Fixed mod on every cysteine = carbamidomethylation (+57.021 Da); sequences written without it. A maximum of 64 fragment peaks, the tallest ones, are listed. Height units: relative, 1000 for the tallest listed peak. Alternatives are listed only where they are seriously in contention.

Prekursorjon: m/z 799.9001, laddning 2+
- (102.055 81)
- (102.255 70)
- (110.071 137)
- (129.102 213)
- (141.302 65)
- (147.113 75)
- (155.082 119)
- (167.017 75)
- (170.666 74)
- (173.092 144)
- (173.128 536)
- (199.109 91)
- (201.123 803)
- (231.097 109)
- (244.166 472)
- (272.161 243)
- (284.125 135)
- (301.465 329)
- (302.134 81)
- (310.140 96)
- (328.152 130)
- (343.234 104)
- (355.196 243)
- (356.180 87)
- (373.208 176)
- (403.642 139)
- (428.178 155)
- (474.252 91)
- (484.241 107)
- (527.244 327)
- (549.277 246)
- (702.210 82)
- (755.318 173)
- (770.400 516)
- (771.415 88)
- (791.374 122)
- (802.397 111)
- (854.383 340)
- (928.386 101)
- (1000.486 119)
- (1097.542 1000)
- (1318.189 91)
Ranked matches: {"SLATEPTEPNSEVPK": "99%"}
Modifications: none
Molecular formula: C68H111N17O27
Calculated monoisotopic mass: 1597.7835 Da
Precursor error: +1.3 ppm
Share of listed intensity explained: 74%
Backbone bonds with an ion: 9 of 14
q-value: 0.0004
Neutral mass: 1597.786 Da
Residues the ladder does not order: S1-L2, T7-E8, P9-E12
Ions assigned:
imm. E	102.055
y1-H2O	129.102
y1	147.113
int AT-H2O	155.082
int AT	173.092
a2	173.128
int PT	199.109
b2	201.123
int TE	231.097
y2	244.166
b3	272.161
int ATE-H2O	284.125
int ATE	302.134
int TEP-H2O	310.140
int TEP	328.152
y3	343.234
b4-H2O	355.196
b4	373.208
int EPNS	428.178
b5-H2O	484.241
int PNSEV	527.244
y10(2+)	549.277
y7	770.400
y9	1000.486
y10	1097.542

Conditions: The sample was prepared from Sus scrofa domesticus. Protease used: trypsin. Tandem mass spectra were obtained on Q Exactive HF by means of HCD fragmentation.